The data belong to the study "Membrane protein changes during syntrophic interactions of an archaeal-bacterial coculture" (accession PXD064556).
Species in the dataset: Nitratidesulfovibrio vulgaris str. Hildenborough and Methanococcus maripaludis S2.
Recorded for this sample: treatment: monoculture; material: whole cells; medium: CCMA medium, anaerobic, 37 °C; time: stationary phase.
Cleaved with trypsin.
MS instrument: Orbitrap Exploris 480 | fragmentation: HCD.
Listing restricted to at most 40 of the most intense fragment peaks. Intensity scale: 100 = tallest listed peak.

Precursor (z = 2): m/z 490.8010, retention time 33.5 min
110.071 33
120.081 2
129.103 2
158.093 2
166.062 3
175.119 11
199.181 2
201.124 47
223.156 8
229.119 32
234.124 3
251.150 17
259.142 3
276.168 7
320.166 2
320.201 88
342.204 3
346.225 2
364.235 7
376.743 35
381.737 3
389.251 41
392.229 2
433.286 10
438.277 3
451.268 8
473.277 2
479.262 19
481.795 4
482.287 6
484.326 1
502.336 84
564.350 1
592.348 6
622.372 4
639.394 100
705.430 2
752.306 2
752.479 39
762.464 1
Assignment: DLLHILTR (99%)
PTMs: none
Formula: C44H77N13O12
Monoisotopic mass: 979.5815 Da
Mass error: +6.1 ppm
Bond coverage: 7 of 7
Source protein: Acetolactate synthase (ilvB, Q6LZH8)
Location: 38-45
Order not shown by the fragments: none
Assigned peaks:
110.071,immonium H
158.093,y1-NH3
175.119,y1
201.124,a2
223.156,internal LH-CO
229.119,b2
251.150,internal LH
259.142,y2-NH3
276.168,y2
320.201,y5++
342.204,b3
364.235,internal LLH
376.743,y6++
389.251,y3
433.286,y7++
451.268,a4
479.262,b4
481.795,parent-H2O++
482.287,parent-NH3++
484.326,y4-H2O
502.336,y4
564.350,a5
592.348,b5
622.372,y5-NH3
639.394,y5
705.430,b6
752.479,y6